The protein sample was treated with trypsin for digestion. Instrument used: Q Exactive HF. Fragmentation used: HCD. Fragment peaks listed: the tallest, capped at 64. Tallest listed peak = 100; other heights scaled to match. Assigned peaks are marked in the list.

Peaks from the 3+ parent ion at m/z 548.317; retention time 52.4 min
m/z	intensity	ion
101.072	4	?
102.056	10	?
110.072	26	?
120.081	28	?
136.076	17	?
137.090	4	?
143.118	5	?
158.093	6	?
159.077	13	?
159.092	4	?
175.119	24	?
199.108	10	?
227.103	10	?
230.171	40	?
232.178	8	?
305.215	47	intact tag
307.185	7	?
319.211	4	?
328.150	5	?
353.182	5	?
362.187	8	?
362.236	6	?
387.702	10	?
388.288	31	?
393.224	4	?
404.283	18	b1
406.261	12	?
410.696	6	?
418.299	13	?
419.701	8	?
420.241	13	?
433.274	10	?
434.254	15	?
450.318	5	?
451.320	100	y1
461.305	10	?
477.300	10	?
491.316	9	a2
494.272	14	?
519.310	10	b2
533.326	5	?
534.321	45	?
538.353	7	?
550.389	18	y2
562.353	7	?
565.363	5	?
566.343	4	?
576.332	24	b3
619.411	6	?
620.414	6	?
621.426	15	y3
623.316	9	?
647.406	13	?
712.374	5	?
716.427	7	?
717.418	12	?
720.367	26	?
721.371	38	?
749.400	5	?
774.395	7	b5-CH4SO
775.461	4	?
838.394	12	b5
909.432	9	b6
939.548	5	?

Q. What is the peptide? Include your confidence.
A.
1. (+304.21)-VDGM(+15.99)DALAVK(+304.21): very strong, 99%

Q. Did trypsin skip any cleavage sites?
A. Zero missed sites.

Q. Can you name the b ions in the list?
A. b1, b2, b3, b5 and b6.